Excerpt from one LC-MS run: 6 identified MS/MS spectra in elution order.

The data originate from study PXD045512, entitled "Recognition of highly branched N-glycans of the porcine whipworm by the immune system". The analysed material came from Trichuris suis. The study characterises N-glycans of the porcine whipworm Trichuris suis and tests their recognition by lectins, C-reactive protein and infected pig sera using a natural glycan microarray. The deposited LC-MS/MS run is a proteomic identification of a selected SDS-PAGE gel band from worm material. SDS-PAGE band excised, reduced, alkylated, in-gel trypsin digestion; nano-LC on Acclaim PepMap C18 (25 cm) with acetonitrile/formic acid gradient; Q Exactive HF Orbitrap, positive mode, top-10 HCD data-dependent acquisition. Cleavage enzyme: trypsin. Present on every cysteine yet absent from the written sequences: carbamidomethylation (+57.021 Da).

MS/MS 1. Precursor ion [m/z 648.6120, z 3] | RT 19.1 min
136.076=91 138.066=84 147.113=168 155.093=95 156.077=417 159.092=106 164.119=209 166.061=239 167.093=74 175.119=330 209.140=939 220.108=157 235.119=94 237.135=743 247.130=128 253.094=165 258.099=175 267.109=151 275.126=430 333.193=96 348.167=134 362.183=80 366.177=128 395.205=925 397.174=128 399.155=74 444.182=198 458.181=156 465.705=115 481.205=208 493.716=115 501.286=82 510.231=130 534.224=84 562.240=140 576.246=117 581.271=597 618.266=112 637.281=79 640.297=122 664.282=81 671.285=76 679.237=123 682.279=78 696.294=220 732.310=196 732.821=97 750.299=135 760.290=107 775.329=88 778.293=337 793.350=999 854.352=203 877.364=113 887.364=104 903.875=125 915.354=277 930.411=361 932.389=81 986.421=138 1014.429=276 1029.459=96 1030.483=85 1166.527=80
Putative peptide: HVEDHCHVHPDADGYR, 99%
Ions assigned:
y1 +R 175.119
y3 +GY 395.205
y4 +D 510.231
y5 +A 581.271
y6 +D 696.294
y7 +P 793.350
y7++ 397.174
y8 +H 930.411
y8++ 465.705
y9 +V 1029.459
y10 +H 1166.527
y12++ +HC 732.310
y14++ +ED 854.352
y15++ +V 903.875
b2 +HV 237.135
b3 +E 366.177
b4 +D 481.205
b5 +H 618.266
b6 +C 778.293
b7 +H 915.354
b7++ 458.181
b8 +V 1014.429
b9++ +H 576.246
b11++ +PD 682.279
b13++ +AD 775.329
b3-H2O 348.167
b6-H2O 760.290
a2 209.140
a6 750.299
a7 887.364
internal HP 235.119
internal DH 253.094
internal PDAD 399.155
internal HCHV 534.224
imm. Y 136.076

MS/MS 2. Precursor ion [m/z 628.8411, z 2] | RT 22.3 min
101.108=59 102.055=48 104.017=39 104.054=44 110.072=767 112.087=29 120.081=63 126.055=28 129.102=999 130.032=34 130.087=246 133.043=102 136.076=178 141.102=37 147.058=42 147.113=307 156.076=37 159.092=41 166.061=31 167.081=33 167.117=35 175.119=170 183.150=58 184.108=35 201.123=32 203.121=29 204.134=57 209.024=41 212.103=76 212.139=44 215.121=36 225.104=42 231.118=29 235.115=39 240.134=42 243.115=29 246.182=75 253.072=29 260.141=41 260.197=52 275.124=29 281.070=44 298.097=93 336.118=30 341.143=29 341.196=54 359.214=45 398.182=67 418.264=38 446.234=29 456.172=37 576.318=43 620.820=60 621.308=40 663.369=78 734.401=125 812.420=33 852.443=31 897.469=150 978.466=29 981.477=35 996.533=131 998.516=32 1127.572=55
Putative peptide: KMVYASSASAIK as its M+1 isotope, 99%
Ions assigned:
y1 +K 147.113
y2 +I 260.197
y4 +SA 418.264
y7 +SSA 663.369
y8 +A 734.401
y9 +Y 897.469
y10 +V 996.533
y11 +M 1127.572
b2 +KM 260.141
b3 +V 359.214
y1-H2O 129.102
y1-NH3 130.087
b2-NH3 243.115
b3-H2O 341.196
b10-H2O 978.466
a1 101.108
imm. M 104.054
imm. Y 136.076

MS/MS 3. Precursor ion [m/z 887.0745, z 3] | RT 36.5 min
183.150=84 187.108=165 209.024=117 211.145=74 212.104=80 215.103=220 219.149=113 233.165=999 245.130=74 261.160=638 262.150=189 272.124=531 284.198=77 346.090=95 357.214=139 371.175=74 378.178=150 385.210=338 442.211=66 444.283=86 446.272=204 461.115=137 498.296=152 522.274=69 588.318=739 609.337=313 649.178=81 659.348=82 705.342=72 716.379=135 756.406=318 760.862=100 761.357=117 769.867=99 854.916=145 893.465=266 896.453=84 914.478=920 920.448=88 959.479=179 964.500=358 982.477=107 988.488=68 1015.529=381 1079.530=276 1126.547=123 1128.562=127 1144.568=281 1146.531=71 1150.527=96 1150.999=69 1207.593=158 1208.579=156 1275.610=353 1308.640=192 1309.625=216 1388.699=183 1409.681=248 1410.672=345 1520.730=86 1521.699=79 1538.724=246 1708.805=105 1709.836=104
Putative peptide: LFVDDDDMGLQ(deam)TTQDAHFYAISR, 90%; LFVDDDDMGLQTTQ(deam)DAHFYAISR, 10%
The peaks do not settle the modification site.
Ions assigned (best match):
y2 +SR 262.150
y4 +AI 446.272
y5 +Y 609.337
y6 +F 756.406
y7 +H 893.465
y8 +A 964.500
y9 +D 1079.530
y10 +Q 1207.593
y11 +T 1308.640
y12 +T 1409.681
y12++ 705.342
y13 +Q(deam) 1538.724
y13++ 769.867
y15++ +GL 854.916
y16++ +M 920.448
b2 +LF 261.160
y13-H2O 1520.730
y13-NH3 1521.699
y13-H2O++ 760.862
y13-NH3++ 761.357
a2 233.165
internal VD-CO 187.108
internal VD 215.103
internal DDD 346.090
internal DDDD 461.115

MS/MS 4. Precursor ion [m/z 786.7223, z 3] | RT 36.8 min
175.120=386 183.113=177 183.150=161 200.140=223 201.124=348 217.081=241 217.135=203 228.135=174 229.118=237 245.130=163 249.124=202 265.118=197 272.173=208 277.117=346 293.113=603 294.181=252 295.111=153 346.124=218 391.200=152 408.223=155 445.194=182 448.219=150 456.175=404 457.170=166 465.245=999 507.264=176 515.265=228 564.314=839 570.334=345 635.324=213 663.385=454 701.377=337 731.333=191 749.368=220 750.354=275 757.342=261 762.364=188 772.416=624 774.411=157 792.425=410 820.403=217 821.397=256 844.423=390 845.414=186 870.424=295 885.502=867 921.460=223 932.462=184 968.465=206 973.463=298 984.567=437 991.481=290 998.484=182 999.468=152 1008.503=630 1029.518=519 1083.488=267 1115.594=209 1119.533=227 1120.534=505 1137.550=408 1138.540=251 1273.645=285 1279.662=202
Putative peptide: FPNKEDLFEVESEEVVGNFK as its M+2 isotope, 99%
Ions assigned:
y2 +FK 294.181
y3 +N 408.223
y4 +G 465.245
y5 +V 564.314
y6 +V 663.385
y7 +E 792.425
y8 +E 921.460
y9 +S 1008.503
y10 +E 1137.550
b2 +FP 245.130
b6 731.333
b7 +L 844.423
b8 +F 991.481
b9 +E 1120.534
y3-NH3 391.200
y4-NH3 448.219
y7-H2O 774.411
y10-H2O 1119.533
b8-H2O 973.463
a2 217.135
internal ESE 346.124
internal EVES 445.194

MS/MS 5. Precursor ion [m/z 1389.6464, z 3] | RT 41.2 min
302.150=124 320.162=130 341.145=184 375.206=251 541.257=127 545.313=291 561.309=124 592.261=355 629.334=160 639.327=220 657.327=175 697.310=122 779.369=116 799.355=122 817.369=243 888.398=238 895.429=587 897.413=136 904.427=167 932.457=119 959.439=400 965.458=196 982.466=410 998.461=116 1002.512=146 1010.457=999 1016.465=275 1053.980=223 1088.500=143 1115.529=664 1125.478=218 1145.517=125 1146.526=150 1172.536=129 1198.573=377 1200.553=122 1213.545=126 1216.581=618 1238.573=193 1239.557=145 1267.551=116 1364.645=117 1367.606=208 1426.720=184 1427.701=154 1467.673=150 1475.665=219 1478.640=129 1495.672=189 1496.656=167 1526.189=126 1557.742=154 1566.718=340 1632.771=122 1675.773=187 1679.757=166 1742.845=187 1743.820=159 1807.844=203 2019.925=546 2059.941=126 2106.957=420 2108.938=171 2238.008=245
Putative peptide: FATVTHCAAGVTPIMANWMSPDQLAQELDDRFPGCMK as its M+1 isotope, 95%
Ions assigned:
y5 592.261
y7 +RF 895.429
y8 +D 1010.457
y9 +D 1125.478
y10 +L 1238.573
y11 +E 1367.606
y12 +Q 1495.672
y13 +A 1566.718
y14 +L 1679.757
y15 +Q 1807.844
y15++ 904.427
y17 +PD 2019.925
y18 +S 2106.957
y18++ 1053.980
y19 +M 2238.008
y25++ 1475.665
y26++ +T 1526.189
b3 +FAT 320.162
b6 +VTH 657.327
b7 +C 817.369
b8 +A 888.398
b9 +A 959.439
b10 +G 1016.465
b11 +V 1115.529
b12 +T 1216.581
b14 +PI 1426.720
b15 +M 1557.742
b15++ 779.369
b17 +AN 1742.845
b19 +WM 2059.941
y12-NH3 1478.640
b3-H2O 302.150
b6-H2O 639.327
b7-H2O 799.355
b10-H2O 998.461
b12-H2O 1198.573
internal PDQ 341.145

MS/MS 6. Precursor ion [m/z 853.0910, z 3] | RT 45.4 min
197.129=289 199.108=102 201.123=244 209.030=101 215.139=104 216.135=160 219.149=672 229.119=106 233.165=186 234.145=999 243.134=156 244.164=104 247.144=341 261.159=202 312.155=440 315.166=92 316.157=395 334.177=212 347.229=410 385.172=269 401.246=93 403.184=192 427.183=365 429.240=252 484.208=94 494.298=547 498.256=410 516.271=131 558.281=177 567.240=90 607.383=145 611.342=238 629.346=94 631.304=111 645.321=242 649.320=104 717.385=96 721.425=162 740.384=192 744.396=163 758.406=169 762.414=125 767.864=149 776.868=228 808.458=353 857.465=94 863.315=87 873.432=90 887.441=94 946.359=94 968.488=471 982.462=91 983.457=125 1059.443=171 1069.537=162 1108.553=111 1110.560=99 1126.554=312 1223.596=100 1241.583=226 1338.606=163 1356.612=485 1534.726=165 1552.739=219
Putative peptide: FVSISDLLEPVDDGTCSNLFISK as its M+1 isotope, 99%
Ions assigned:
y2 +SK 234.145
y3 +I 347.229
y4 +F 494.298
y5 +L 607.383
y6 +N 721.425
y7 +S 808.458
y8 +C 968.488
y9 +T 1069.537
y10 +G 1126.554
y11 +D 1241.583
y12 +D 1356.612
y14 +PV 1552.739
y14++ 776.868
b2 +FV 247.144
b3 +S 334.177
b6 +ISD 649.320
y2-H2O 216.135
y10-H2O 1108.553
y12-H2O 1338.606
y14-H2O 1534.726
y14-H2O++ 767.864
b6-H2O 631.304
b7-H2O 744.396
a2 219.149
internal PV 197.129
internal SI 201.123
internal LE-CO 215.139
internal DL 229.119
internal LF-CO 233.165
internal LE 243.134
internal LF 261.159
internal PVD 312.155
internal SNL 315.166
internal SISD 403.184
internal PVDD 427.183
internal PVDDG 484.208